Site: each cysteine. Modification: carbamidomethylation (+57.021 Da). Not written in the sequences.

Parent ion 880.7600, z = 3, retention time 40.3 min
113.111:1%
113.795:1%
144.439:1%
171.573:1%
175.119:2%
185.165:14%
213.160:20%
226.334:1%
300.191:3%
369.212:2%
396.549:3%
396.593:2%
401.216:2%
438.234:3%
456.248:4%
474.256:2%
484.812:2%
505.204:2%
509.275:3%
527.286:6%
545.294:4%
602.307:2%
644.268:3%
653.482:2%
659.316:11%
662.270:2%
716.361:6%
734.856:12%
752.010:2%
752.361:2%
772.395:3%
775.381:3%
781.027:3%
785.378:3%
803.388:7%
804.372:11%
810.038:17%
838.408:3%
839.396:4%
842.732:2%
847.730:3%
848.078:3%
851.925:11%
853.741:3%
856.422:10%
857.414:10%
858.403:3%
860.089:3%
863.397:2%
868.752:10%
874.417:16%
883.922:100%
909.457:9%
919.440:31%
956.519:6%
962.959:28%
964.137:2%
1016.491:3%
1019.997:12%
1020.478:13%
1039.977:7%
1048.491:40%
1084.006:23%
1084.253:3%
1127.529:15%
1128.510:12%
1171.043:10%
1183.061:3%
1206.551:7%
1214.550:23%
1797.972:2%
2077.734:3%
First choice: VLSSSAGNSAPNSPMAM(ox)LHIGSNPER
Confidence: possible, 50%
Competing matches: VLSSSAGNSAPNSPM(ox)AMLHIGSNPER [possible, 45%]
Localization is not certain.
From protein: Transcription factor EB (TFEB, P19484) | Residues: 130-155
Peak assignments, assuming the first: 175.119 = y1 +R, 401.216 = y3 +PE, 659.316 = y6 +GSN, 772.395 = y7 +I, 909.457 = y8 +H, 734.856 = y13++, 883.922 = y16++ +PNS, 919.440 = y17++ +A, 962.959 = y18++ +S, 1048.491 = y20++ +GN, 1084.006 = y21++ +A, 1127.529 = y22++ +S, 1171.043 = y23++ +S, 781.027 = y23+++, 1214.550 = y24++ +S, 810.038 = y24+++, 847.730 = y25+++ +L, 213.160 = b2 +VL, 300.191 = b3 +S, 474.256 = b5 +SS, 545.294 = b6 +A, 602.307 = b7 +G, 716.361 = b8 +N, 803.388 = b9 +S, 1019.997 = b21++, 851.925 = y16-CH4SO++, 1016.491 = y20-CH4SO++, 1039.977 = y20-NH3++, 369.212 = b4-H2O, 456.248 = b5-H2O, 527.286 = b6-H2O, 785.378 = b9-H2O, 856.422 = b10-H2O, 185.165 = a2

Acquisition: The sample is from Homo sapiens. The experiment used HCD for fragmentation.